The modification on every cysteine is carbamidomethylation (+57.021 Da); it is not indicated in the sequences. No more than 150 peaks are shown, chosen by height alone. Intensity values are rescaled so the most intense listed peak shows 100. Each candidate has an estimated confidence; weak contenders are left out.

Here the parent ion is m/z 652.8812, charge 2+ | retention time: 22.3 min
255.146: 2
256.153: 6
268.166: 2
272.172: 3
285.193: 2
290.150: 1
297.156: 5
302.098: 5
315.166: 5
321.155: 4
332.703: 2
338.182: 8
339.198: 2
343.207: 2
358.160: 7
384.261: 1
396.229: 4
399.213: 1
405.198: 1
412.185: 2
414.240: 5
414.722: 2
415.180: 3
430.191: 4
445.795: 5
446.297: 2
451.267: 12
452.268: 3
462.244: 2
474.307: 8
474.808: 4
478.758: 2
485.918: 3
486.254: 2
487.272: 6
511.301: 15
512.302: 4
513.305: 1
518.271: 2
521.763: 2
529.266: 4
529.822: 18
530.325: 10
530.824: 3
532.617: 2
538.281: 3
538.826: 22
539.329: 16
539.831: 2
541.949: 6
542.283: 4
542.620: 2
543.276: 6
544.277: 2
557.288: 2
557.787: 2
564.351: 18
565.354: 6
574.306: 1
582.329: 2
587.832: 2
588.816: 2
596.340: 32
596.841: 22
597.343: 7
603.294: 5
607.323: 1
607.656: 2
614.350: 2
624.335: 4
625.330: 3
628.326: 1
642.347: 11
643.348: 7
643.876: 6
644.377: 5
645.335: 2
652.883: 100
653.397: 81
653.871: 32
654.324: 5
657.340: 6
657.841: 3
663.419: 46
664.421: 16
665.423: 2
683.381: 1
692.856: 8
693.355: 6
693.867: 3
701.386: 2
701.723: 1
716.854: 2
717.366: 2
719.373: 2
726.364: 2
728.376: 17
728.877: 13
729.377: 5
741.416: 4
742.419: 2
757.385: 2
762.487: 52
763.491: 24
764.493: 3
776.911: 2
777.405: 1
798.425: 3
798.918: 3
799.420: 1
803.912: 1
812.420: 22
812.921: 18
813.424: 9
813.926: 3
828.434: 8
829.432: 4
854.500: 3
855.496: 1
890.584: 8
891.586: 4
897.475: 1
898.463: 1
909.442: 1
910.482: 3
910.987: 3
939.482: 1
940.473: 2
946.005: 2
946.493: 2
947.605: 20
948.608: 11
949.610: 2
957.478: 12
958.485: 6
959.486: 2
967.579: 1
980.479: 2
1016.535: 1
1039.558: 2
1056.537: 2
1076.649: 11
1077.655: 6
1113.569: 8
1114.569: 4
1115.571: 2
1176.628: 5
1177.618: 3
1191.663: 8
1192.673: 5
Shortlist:
#1 IDEGKVVLLYR | secure
Mods: none
Formula: C60H101N15O17
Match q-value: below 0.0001
Measured neutral mass: 1303.748 Da
Marked peaks: y2 (338.18), y3 (451.27), y4 (564.35), y5 (663.42), y6 (762.49), y7 (890.58), y7^2 (445.80), y8 (947.61), y8^2 (474.31), y9 (1076.65), y9^2 (538.83), y10 (1191.66), y10^2 (596.34), b3 (358.16), b4 (415.18), b5 (543.28), b6 (642.35), b7 (741.42), b8 (854.50), b9 (967.58), y2-17 (321.16), y9-18^2 (529.82), y10-17^2 (587.83), b6-18 (624.34), a6 (614.35), precursor-18^2 (643.88), precursor^2 (652.88), int(GKV) (285.19), int(EGK-18) (297.16), int(DEG) (302.10), int(EGK) (315.17), int(GKVV) (384.26), int(DEGK) (430.19), y7^2+i (446.30), y3+i (452.27), y8^2+i (474.81), y9-18^2+i (530.33), y9-18^2+2i (530.82), y9^2+i (539.33), y9^2+2i (539.83), b5+i (544.28), y4+i (565.35), y10^2+i (596.84), y10^2+2i (597.34), b6+i (643.35), precursor-18^2+i (644.38), y5+i (664.42), y5+2i (665.42), b7+i (742.42), y6+i (763.49), y6+2i (764.49), b8+i (855.50), y7+i (891.59), y8+i (948.61), y8+2i (949.61), y9+i (1077.66), y10+i (1192.67)

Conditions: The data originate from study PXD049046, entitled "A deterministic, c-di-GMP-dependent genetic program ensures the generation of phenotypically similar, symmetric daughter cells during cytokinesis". Species sampled: Myxococcus xanthus. Experimental condition: material: cells; treatment: biotin 100 µM and cephalexin 35 µg/ml; time: 4 h; medium: 1% CTT liquid medium; extract: streptavidin enrichment of biotinylated proteins, on-bead tryptic digest. The peptides result from digestion with trypsin. Spectra from Orbitrap Exploris 480, fragmentation method HCD.